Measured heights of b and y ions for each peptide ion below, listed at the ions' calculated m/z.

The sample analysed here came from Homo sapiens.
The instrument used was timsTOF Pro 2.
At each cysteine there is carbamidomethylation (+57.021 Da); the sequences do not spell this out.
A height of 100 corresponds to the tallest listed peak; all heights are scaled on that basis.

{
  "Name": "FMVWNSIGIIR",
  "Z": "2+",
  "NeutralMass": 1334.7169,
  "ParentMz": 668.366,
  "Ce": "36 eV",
  "masses": [279.116, 288.203, 378.185, 401.287, 458.309, 564.264, 571.393, 658.425, 678.307, 772.468, 958.547, 1057.615, 1188.656],
  "heights": [56.0, 52.7, 16.0, 54.7, 34.7, 29.3, 45.3, 6.0, 26.7, 100.0, 32.7, 13.3, 45.3],
  "annotation": ["b2", "y2", "b3", "y3", "y4", "b4", "y5", "y6", "b5", "y7", "y8", "y9", "y10"]
}

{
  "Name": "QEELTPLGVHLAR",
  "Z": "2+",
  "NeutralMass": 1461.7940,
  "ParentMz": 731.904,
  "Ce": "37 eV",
  "masses": [258.108, 387.151, 496.299, 601.283, 652.389, 765.473, 862.526, 963.573, 1076.657, 1205.700],
  "heights": [36.5, 70.9, 61.3, 45.2, 73.1, 100.0, 50.5, 68.8, 66.7, 49.5],
  "annotation": ["b2", "b3", "y4", "b5", "y6", "y7", "y8", "y9", "y10", "y11"]
}

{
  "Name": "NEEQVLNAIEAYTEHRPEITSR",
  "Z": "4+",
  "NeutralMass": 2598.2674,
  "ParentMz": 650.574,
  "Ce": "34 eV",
  "masses": [373.135, 498.273, 501.194, 600.262, 613.318, 694.849, 702.378, 713.346, 730.368, 794.889, 827.389, 851.431, 886.950, 898.427, 943.971, 949.456, 1000.513, 1011.511, 1050.048],
  "heights": [55.4, 63.3, 77.0, 51.1, 46.0, 59.7, 43.2, 42.5, 22.3, 100.0, 77.0, 47.5, 61.9, 7.2, 59.0, 43.2, 54.7, 34.5, 42.5],
  "annotation": ["b3", "y8++", "b4", "b5", "y10++", "y11++", "y6", "b6", "y12++", "y13++", "b7", "y14++", "y15++", "b8", "y16++", "b16++", "y17++", "b9", "y18++"]
}